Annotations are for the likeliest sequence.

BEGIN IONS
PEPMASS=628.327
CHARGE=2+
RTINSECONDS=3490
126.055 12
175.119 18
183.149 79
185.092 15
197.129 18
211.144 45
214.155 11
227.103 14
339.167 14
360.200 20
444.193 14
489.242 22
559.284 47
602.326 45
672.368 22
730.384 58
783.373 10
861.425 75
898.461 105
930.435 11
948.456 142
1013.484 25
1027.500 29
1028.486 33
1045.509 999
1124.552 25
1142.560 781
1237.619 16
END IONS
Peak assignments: y1 at 175.119 | y3 at 360.200 | y4 at 489.242 | y5 at 602.326 | y6 at 730.384 | y7 at 861.425 | y8 at 948.456 | y9 at 1045.509 | y10 at 1142.560 | b2 at 211.144 | y9-H2O at 1027.500 | y9-NH3 at 1028.486 | y10-H2O at 1124.552 | a2 at 183.149 | PS internal at 185.092 | PSMQ internal at 444.193
Proposed peptide: LPPSMQLENAR - 99%
Calculated mass: 1254.6391 Da
Bond coverage: 9 of 10
Precursor neutral mass: 1254.639 Da
Residues the ladder does not order: N9-A10

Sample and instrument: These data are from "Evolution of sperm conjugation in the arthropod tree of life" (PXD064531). Peptides were produced with trypsin as the protease. The instrument in this experiment was Orbitrap Fusion Lumos.